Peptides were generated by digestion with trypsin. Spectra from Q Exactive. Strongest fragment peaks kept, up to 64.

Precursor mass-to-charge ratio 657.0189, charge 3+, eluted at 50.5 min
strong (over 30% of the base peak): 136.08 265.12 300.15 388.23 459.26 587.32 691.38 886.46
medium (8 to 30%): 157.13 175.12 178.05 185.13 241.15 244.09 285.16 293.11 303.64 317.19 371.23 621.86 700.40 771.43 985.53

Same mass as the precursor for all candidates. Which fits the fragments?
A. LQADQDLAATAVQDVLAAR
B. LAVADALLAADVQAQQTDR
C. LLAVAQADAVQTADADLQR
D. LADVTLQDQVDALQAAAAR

Pick D, LADVTLQDQVDALQAAAAR. b and y ions that find a matching peak: 3 for A, 2 for B, 1 for C and 10 for D.

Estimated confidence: 0.99
Identified fragments: 587.32 y6, 459.26 y5, 886.46 y9, 388.23 y4, 300.15 b3, 185.13 b2, 157.13 a2, 700.40 y7, 771.43 y8, 985.53 y10, 244.09 int QD, 175.12 y1, 317.19 y3